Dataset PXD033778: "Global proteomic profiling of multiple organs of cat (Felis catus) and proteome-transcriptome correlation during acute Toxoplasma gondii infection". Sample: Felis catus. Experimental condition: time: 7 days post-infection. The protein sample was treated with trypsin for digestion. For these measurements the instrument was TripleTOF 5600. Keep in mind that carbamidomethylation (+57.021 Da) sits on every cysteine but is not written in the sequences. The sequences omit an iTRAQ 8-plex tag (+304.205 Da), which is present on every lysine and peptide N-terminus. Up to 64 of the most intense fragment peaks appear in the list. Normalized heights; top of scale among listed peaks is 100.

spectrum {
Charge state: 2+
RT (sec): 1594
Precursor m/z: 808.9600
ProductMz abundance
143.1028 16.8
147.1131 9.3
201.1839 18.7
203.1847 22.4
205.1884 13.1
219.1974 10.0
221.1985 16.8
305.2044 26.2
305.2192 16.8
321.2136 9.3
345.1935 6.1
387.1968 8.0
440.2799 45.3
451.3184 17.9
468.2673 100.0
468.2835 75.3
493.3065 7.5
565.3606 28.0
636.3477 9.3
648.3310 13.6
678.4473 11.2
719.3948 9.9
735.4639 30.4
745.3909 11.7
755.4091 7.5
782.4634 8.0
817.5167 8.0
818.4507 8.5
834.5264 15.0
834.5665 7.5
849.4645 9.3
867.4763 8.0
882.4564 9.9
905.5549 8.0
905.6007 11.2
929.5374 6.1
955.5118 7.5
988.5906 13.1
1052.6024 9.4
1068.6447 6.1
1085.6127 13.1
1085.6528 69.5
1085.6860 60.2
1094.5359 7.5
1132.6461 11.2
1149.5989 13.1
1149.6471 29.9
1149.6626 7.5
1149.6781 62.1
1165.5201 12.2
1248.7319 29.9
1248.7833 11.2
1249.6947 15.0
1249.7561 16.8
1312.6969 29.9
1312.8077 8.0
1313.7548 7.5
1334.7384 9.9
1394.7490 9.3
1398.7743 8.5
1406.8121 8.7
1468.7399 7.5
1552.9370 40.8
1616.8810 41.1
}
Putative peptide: YPM[Oxidation]AVGLNK
Assignment confidence: secure, 99%
Modifications: oxidation on M3; Elemental formula: C59[13C]14H121N17[15N]2O19S; Calculated mass: 1615.9217 Da; Precursor error: -10.1 ppm; Explained intensity: 30%; Backbone bonds with an ion: 8 of 8; Organism: Felis catus; Residues whose order the peaks leave open: none
Annotation:
b1: 468.28
y8-CH4SO: 1085.65
a1: 440.28
y4: 735.46
y2: 565.36
y1: 451.32
y5: 834.53
b8-NH3: 1149.60
y3: 678.45
y8-NH3: 1132.65
b5: 882.46
y7: 1052.60
y5-NH3: 817.52
y6: 905.55
y8: 1149.66